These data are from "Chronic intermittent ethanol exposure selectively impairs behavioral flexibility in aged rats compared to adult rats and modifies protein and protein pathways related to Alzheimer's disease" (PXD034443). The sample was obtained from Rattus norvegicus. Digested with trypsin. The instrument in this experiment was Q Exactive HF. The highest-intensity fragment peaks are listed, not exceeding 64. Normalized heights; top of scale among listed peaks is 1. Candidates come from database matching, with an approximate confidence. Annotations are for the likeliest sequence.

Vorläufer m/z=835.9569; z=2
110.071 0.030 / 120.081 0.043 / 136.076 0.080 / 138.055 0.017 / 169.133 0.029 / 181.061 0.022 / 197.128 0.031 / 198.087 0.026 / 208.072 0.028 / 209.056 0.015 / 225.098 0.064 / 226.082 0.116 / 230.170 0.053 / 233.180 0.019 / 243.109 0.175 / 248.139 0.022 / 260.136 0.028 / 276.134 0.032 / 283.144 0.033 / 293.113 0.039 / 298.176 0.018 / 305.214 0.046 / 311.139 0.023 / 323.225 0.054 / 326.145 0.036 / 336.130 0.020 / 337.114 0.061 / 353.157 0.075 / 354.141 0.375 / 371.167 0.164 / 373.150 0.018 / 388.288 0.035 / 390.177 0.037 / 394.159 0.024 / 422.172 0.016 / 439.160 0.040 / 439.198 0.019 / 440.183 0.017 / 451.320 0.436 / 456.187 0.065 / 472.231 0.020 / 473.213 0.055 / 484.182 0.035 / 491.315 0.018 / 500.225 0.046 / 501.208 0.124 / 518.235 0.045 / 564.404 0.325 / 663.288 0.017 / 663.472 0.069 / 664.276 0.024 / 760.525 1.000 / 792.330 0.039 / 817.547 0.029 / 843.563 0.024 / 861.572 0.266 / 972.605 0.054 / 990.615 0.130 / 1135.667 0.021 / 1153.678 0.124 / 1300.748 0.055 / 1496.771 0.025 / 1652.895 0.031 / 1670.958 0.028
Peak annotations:
  451.320 y1 +K(tmtpro)
  564.404 y2 +I
  663.472 y3 +V
  760.525 y4 +P
  861.572 y5 +T
  990.615 y6 +E
  1153.678 y7 +Y
  1300.748 y8 +F
  243.109 b2 +QN
  371.167 b3 +Q
  518.235 b4 +F
  843.563 y5-H2O
  972.605 y6-H2O
  1135.667 y7-H2O
  225.098 b2-H2O
  226.082 b2-NH3
  353.157 b3-H2O
  354.141 b3-NH3
  500.225 b4-H2O
  501.208 b4-NH3
  663.288 b5-H2O
  664.276 b5-NH3
  792.330 b6-H2O
  169.133 int. PV-CO
  197.128 int. PV
  248.139 int. QF-CO
  276.134 int. QF
  283.144 int. FY-CO
  293.113 int. YE
  298.176 int. TPV
  311.139 int. FY
  390.177 int. NQF
  394.159 int. YET
  422.172 int. FYE-H2O
  439.198 int. QFY
  440.183 int. FYE
  120.081 immonium F
  136.076 immonium Y
  305.214 intact tag
Top hit: QNQFYETPVIK(tmtpro)
ID confidence: 99%
PTMs: a TMTpro tag on K11; Chemical formula: C71[13C]7H120N16[15N]2O22; Share of listed intensity explained: 84%; Backbone bonds with an ion: 9 of 10; Organism: Rattus norvegicus; Observed mass: 1669.899 Da